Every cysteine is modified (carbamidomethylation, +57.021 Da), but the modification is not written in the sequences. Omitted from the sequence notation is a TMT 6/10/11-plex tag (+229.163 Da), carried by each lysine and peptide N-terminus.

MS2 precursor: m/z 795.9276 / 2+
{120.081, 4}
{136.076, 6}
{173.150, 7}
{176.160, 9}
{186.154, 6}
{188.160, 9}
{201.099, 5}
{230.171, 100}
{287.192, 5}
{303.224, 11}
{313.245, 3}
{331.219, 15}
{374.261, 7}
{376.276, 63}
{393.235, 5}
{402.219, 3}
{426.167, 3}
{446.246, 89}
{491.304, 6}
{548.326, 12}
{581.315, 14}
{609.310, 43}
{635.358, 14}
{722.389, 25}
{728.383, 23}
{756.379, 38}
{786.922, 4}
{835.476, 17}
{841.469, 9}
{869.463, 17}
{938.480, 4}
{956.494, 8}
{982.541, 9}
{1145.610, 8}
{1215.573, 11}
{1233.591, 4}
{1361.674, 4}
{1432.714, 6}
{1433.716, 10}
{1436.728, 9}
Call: TDYFLSSGDK
Chance of being right: 99%
Modified residues: only the fixed ones; Molecular formula: C66[13C]8H113N13[15N]2O23; Matched intensity: 86%; Bond coverage: 9 of 9; Species: Mus musculus; Observed mass: 1589.841 Da
Fragment assignments: Imm-F (120.081) | Imm-Y (136.076) | cleaved tag (230.171) | a1+ (303.224) | b1+ (331.219) | y1+ (376.276) | internal DYF (426.167) | b2+ (446.246) | y2+ (491.304) | y3+ (548.326) | a3+ (581.315) | b3+ (609.310) | y4+ (635.358) | y5+ (722.389) | a4+ (728.383) | b4+ (756.379) | parent-H2O++ (786.922) | y6+ (835.476) | a5+ (841.469) | b5+ (869.463) | b6-H2O+ (938.480) | b6+ (956.494) | y7+ (982.541) | y8+ (1145.610) | b9+ (1215.573)

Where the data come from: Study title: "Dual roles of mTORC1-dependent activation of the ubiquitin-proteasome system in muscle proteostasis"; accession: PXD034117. The sample was sourced from Mus musculus. Recorded for this sample: material: skeletal muscle. Cleavage enzyme: trypsin. Recorded on Q Exactive HF.